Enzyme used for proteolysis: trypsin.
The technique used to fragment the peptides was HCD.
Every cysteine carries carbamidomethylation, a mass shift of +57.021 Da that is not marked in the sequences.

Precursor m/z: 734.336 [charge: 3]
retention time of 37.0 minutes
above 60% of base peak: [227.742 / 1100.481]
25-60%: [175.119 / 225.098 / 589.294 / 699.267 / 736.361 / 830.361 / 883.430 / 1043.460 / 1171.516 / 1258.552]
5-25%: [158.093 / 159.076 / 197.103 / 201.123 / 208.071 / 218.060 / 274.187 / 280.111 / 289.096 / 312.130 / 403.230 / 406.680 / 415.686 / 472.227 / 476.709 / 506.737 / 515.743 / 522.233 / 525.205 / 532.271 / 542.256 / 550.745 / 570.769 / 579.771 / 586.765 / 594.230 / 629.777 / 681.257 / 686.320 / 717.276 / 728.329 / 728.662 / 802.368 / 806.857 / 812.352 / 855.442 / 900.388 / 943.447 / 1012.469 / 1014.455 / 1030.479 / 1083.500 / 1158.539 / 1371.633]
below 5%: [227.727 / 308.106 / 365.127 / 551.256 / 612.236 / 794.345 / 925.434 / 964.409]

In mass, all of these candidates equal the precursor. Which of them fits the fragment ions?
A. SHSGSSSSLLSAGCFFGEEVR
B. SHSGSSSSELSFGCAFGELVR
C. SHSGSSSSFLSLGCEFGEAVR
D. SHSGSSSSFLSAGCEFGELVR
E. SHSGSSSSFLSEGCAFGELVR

Option A. The b and y ion matches total 30 for A, 6 for B, 6 for C, 6 for D and 6 for E.

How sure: 99%
Ions assigned:
175.119: y1
274.187: y2
403.230: y3
532.271: y4
589.294: y5
736.361: y6
883.430: y7
1043.460: y8
522.233: y8^2
1100.481: y9
550.745: y9^2
1171.516: y10
1258.552: y11
629.777: y11^2
1371.633: y12
686.320: y12^2
225.098: b2
312.130: b3
717.276: b8
830.361: b9
415.686: b9^2
943.447: b10
472.227: b10^2
1030.479: b11
515.743: b11^2
551.256: b12^2
1158.539: b13
579.771: b13^2
806.857: b16^2
964.409: b19^2
158.093: y1-NH3
525.205: b6-H2O
612.236: b7-H2O
699.267: b8-H2O
812.352: b9-H2O
406.680: b9-H2O^2
925.434: b10-H2O
1012.469: b11-H2O
506.737: b11-H2O^2
1083.500: b12-H2O
542.256: b12-H2O^2
570.769: b13-H2O^2
197.103: a2
802.368: a9
728.329: precursor-H2O^3
728.662: precursor-NH3^3
159.076: SA internal
201.123: SL internal
218.060: GC internal
280.111: CF-CO internal
289.096: AGC internal
308.106: CF internal
365.127: GCF internal